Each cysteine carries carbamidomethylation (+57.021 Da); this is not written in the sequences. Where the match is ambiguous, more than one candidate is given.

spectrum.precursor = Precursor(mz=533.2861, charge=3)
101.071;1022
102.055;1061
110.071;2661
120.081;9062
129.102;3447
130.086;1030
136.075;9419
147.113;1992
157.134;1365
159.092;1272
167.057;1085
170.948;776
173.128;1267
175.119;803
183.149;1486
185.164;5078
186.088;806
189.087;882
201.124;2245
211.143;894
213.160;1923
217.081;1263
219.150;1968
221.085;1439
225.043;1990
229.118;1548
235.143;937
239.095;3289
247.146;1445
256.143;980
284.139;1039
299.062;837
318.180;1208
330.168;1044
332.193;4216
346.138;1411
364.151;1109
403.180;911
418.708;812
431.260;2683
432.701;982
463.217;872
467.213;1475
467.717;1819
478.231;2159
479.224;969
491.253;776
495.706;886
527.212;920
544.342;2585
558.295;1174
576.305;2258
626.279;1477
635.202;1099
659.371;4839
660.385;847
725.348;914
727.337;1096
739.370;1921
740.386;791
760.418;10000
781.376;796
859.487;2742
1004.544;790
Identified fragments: imm. Q 101.071, imm. F 120.081, y1-H2O 129.102, y1-NH3 130.086, imm. Y 136.075, y1 147.113, VT-CO internal 173.128, a2 185.164, GQ internal 186.088, DT-CO internal 189.087, VT internal 201.124, b2 213.160, DT internal 217.081, ID internal 229.118, IDT internal 330.168, y3 332.193, DTF-H2O internal 346.138, DTF internal 364.151, y4 431.260, DTFY internal 527.212, y5 544.342, b5-H2O 558.295, b5 576.305, y6 659.371, b6 739.370, y7 760.418, y8 859.487, y9-H2O 1004.544
Leading candidate: VIDTFYVTDLVGQK (prob. 99%)
Elemental formula: C74H116N16O23
Error: -2.2 ppm
Intensity explained: 64%
Bonds covered: 9 of 13
Stretches of unproven order: V1-I2, D3-F5, G12-Q13

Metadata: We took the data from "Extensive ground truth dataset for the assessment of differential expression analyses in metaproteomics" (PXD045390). Enzyme: trypsin. Measured on Orbitrap Exploris 480 (HCD).